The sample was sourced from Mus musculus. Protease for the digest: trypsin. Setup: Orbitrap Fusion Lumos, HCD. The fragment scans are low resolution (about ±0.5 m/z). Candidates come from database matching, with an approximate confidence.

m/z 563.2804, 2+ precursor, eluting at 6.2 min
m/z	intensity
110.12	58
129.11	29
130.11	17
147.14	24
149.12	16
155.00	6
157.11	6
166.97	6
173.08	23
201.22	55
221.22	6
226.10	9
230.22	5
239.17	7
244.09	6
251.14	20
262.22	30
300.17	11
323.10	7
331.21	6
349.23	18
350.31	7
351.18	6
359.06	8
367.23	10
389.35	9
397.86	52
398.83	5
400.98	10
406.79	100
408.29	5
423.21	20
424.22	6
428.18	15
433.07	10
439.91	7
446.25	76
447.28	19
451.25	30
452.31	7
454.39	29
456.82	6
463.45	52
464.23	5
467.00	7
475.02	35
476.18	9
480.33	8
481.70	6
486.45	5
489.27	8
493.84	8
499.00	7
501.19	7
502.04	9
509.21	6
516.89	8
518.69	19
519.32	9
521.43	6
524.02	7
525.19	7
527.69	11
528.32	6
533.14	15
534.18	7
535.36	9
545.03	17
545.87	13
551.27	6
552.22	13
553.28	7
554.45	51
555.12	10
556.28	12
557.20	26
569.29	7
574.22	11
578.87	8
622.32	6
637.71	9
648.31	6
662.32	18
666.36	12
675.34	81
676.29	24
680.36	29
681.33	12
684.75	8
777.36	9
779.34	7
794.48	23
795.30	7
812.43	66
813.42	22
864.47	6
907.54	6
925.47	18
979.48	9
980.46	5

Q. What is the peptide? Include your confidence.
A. AEIHTQPSDK
Estimated confidence: confident, 99%
Lower-ranked matches: none

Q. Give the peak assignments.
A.
y_7^2 406.79
y_6 675.34
y_4 446.25
y_7 812.43
H immonium 110.12
b_2 201.22
y_8^2 463.45
y_7-H2O^2 397.86
p-H2O^2 554.45
b_4 451.25
y_2 262.22
b_6 680.36
y_1-H2O 129.11
y_6 iso1 676.29
y_1 147.14
a_2 173.08
y_7 iso1 813.42
a_4 423.21
y_4 iso1 447.28
y_8 925.47
y_3 349.23
b_6-H2O 662.32
b_5 552.22
b_6 iso1 681.33
y_5-H2O 556.28
y_5 574.22
b_7 777.36
b_9 979.48
b_4 iso1 452.31
y_2-H2O 244.09
b_8 864.47
y_8-H2O 907.54
y_3-H2O 331.21
b_9 iso1 980.46